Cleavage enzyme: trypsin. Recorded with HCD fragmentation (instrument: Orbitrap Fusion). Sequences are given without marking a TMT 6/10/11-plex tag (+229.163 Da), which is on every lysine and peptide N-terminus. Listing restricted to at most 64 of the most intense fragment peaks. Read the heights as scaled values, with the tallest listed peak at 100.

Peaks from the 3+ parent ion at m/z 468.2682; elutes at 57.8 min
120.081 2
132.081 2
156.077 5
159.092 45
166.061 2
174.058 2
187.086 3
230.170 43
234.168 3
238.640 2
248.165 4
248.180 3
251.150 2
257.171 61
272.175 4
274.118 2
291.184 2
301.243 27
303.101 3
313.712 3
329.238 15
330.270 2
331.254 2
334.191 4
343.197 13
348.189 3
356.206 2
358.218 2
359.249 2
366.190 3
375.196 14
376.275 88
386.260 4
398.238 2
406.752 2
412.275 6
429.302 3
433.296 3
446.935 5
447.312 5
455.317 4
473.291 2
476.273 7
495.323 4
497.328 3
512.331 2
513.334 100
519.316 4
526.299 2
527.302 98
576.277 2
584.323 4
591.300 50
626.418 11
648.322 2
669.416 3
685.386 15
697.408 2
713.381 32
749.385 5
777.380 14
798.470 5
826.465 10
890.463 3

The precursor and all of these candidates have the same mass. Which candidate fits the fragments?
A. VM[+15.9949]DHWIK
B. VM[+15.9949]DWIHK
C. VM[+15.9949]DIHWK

VM[+15.9949]DWIHK, listed as B. Ion matches (b and y): 5 for A, 11 for B and 5 for C.

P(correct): 99%
Matched peaks: 159.092 (immonium W), 230.170 (whole tag), 251.150 (internal IH), 257.171 (y2++), 301.243 (a1), 313.712 (y3++), 329.238 (b1), 359.249 (y1-NH3), 376.275 (y1), 398.238 (y4-NH3++), 406.752 (y4++), 412.275 (b2-CH4SO), 446.935 (prec-CH4SO+++), 476.273 (b2), 495.323 (y2-H2O), 513.334 (y2), 527.302 (b3-CH4SO), 591.300 (b3), 626.418 (y3), 713.381 (b4-CH4SO), 749.385 (a4), 777.380 (b4), 826.465 (b5-CH4SO), 890.463 (b5)